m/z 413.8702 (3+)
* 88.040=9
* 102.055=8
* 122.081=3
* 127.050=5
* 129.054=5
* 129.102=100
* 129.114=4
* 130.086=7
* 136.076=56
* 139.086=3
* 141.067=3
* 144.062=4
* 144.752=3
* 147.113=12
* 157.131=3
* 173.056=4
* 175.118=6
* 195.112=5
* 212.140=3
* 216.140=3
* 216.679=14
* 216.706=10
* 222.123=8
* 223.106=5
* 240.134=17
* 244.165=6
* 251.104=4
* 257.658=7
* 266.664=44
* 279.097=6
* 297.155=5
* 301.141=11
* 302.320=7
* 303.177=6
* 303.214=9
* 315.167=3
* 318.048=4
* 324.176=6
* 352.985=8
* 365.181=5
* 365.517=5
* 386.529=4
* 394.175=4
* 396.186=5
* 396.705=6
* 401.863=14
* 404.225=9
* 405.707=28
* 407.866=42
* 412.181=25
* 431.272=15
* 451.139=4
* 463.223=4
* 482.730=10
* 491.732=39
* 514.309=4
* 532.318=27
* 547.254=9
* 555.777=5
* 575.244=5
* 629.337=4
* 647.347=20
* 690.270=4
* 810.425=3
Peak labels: 147.113 is y1; 303.214 is y2; 431.272 is y3; 216.140 is y3^2; 532.318 is y4; 266.664 is y4^2; 647.347 is y5; 324.176 is y5^2; 405.707 is y6^2; 463.223 is y7^2; 491.732 is y8^2; 555.777 is y9^2; 315.167 is b3; 547.254 is b9^2; 129.102 is y1-18; 130.086 is y1-17; 514.309 is y4-18; 257.658 is y4-18^2; 629.337 is y5-18; 396.705 is y6-18^2; 482.730 is y8-18^2; 240.134 is b2-18; 297.155 is b3-18; 412.181 is b4-18; 575.244 is b5-18; 690.270 is b6-18; 102.055 is a1; 407.866 is parent-18^3; 173.056 is internal GD; 251.104 is internal DY-28; 279.097 is internal DY; 88.040 is D immonium; 129.114 is R immonium; 136.076 is Y immonium
Plausible peptides:
  EKGDYDTQRK [99%]
Molecular formula: C51H82N16O20; Theoretical neutral mass: 1238.5891 Da; Matched intensity: 76%; Bonds covered: 9 of 9; Neutral mass: 1238.589 Da; Order not shown by the fragments: none

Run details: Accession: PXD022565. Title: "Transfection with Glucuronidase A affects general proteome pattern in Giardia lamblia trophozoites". The sample under study is from Giardia duodenalis assemblage B. Experimental condition: strain: WBC6; material: trophozoites; genotype: wild type (untransfected); medium: modified TYI-S-33. The peptides come from proteins digested with trypsin. The instrument in this experiment was Q Exactive HF; ions were fragmented by HCD.